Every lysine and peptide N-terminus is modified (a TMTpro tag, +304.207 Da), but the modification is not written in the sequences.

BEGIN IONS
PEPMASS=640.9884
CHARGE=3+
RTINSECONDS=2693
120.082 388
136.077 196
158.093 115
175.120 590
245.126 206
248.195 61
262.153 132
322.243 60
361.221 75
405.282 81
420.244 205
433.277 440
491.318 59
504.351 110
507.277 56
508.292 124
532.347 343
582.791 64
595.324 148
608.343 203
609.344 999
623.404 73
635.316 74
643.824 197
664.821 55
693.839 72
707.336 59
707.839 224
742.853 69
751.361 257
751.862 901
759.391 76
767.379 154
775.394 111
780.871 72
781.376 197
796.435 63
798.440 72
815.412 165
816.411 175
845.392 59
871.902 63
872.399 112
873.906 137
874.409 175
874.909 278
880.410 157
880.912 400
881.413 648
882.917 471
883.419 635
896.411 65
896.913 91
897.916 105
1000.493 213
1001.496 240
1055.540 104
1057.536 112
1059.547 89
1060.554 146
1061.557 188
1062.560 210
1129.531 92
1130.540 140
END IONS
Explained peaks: y1 +R (175.120); y2 +S (262.153); y3 +V (361.221); y4 +F (508.292); y5 +S (595.324); y7 +GY (815.412); y9 +GQ (1000.493); y10 +E (1129.531); y12²⁺ +ER (707.839); y13²⁺ +S (751.361); b1 +D (420.244); b2 +S (507.277); b10²⁺ (707.336); b11²⁺ +F (780.871); y1-NH3 (158.093); y2-NH3 (245.126); y13-NH3²⁺ (742.853); b4-NH3 (775.394); p-NH3³⁺ (635.316); imm. F (120.082); imm. Y (136.077); y9+i (1001.496)
Proposed sequence: DSEREGQGYSFVSR
P(correct): 99%
Lower-ranked matches: n/a
Formula: C75[13C]7H126N22[15N]2O29; Calculated monoisotopic mass: 1919.9298 Da; Precursor error: +7.1 ppm; Cleavages seen: 10 of 13; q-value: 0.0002; Species: Mus musculus; Observed mass: 1919.943 Da

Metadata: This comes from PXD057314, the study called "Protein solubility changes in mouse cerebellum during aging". The sample material stems from Mus musculus. Recorded for this sample: run type: fraction series; material: cerebellum; fraction: 42. Proteins were subjected to digestion with trypsin. Fragmentation: HCD; instrument: Orbitrap Exploris 480.